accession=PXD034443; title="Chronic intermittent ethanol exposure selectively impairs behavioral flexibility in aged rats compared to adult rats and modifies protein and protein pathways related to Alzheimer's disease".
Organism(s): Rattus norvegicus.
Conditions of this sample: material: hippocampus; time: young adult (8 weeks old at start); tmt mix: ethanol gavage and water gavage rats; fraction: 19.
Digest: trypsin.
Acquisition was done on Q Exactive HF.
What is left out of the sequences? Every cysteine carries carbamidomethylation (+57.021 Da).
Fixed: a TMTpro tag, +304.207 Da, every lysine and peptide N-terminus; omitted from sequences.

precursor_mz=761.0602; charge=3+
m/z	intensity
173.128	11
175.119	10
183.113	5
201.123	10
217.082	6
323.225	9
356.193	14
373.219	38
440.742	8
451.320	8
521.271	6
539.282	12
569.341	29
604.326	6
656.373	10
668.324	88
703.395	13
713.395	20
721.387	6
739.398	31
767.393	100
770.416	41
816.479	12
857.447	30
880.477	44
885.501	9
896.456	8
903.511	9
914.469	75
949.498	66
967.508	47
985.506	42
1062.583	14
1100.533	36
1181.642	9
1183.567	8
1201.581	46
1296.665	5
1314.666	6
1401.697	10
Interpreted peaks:
175.119,y1 +R
373.219,y3 +PT
569.341,y5 +PV
656.373,y6 +S
713.395,y7 +G
770.416,y8 +G
857.447,y9 +S
914.469,y10 +G
985.506,y11 +A
1100.533,y12 +D
1201.581,y13 +T
1314.666,y14 +I
1401.697,y15 +S
539.282,b2 +SM(ox)
668.324,b3 +E
767.393,b4 +V
880.477,b5 +L
967.508,b6 +S
1181.642,b8 +IT
1296.665,b9 +D
356.193,y3-NH3
896.456,y10-H2O
1183.567,y13-H2O
521.271,b2-H2O
604.326,b3-CH4SO
703.395,b4-CH4SO
816.479,b5-CH4SO
903.511,b6-CH4SO
949.498,b6-H2O
1062.583,b7-H2O
739.398,a4
173.128,int LS-CO
183.113,int LS-H2O
201.123,int LS
217.082,int TD
Potential peptides:
1. SM(ox)EVLSITDAGSGGSPVPTR, 99%
Mods: oxidation on M2; Chemical formula: C89[13C]7H162N24[15N]2O35S; Calculated mass: 2280.1592 Da; Error: -0.2 ppm; Backbone bonds with an ion: 16 of 19; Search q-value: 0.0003; Precursor neutral mass: 2280.159 Da; Residues whose order the peaks leave open: S1-M2, P16-V17, P18-T19